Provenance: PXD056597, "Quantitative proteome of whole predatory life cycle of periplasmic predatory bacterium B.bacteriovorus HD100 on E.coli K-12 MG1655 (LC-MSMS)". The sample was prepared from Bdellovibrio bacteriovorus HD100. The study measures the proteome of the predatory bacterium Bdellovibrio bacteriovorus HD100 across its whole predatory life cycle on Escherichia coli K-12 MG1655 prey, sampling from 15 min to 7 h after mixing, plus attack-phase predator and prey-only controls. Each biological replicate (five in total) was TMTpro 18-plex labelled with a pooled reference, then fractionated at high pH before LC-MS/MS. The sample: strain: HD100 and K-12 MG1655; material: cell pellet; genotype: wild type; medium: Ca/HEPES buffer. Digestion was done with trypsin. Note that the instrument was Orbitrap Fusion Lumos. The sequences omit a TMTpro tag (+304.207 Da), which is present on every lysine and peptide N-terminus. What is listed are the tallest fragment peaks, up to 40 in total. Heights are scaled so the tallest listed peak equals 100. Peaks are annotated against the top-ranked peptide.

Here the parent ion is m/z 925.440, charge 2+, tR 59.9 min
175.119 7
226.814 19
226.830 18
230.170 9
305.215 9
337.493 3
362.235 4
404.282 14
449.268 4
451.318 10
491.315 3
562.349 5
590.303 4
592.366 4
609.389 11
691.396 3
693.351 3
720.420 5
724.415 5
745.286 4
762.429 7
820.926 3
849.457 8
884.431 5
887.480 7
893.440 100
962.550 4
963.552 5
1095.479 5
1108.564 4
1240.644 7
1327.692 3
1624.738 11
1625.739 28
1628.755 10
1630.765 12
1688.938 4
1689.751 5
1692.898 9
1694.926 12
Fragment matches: y1 (175.119) | tag ion (305.215) | b1 (362.235) | b2 (449.268) | b3 (562.349) | b4 (691.396) | b5 (762.429) | prec-CH4SO++ (893.440) | b8 (1108.564)
Assignment: GSIEAMTNAAM[+15.9949]YDR
Reliability: fairly high
PTMs: oxidation on M11
Chemical formula: C70[13C]7H125N19[15N]2O27S2
Monoisotopic mass: 1848.8671 Da
Matched intensity: 36%
Backbone bonds with an ion: 7 of 13
Protein: diguanylate cyclase (Bd0742, Q6MPU8)
Measured neutral mass: 1848.865 Da
Stretches of unproven order: M6-N8, A9-D13